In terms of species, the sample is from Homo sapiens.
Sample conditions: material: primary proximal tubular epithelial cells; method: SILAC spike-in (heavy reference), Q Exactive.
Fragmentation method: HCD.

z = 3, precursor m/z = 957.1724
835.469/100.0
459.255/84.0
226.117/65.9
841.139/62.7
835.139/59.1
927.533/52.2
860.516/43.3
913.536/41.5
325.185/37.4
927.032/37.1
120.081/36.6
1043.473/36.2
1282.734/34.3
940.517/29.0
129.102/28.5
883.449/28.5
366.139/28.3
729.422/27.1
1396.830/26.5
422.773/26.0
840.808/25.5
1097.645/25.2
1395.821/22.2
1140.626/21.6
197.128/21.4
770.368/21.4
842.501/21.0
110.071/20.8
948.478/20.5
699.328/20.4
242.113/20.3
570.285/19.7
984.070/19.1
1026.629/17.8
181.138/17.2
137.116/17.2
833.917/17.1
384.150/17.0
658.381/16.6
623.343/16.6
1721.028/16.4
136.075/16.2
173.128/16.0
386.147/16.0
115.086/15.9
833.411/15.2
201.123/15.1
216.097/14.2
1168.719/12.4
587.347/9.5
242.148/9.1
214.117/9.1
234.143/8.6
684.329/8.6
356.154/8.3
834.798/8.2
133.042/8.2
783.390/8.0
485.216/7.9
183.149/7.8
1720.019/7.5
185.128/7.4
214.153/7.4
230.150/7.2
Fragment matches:
mz,ion
129.102,y1-H2O+
133.042,C(cam) immonium
234.143,y2+
325.185,PQV internal
386.147,C(cam)PQ internal
459.255,y4+
485.216,C(cam)PQV internal
587.347,y5+
623.343,PQVINA internal
658.381,y6+
729.422,y7+
842.501,y8+
860.516,y17++
913.536,y9+
940.517,y18++
1026.629,y10+
1097.645,y11+
1168.719,y12+
1282.734,y13+
1395.821,y14+
1396.830,y14+ isotope
1720.019,y17+
Suggested sequence: (carb)-M(ox)SASQLEALC(cam)PQVINAALALAAKPQSK (99%)
Modifications: carbamylation on the N-terminus, oxidation on M1 and carbamidomethylation on C10 | Elemental formula: C122H209N35O40S2 | Error: +4.0 ppm | Share of listed intensity explained: 35% | Backbone bonds with an ion: 14 of 26 | Source protein: Catenin alpha-1 (CTNNA1, P35221) | Species: Homo sapiens | Order not shown by the fragments: M1-L9, P11-V13, P24-Q25, S26-K27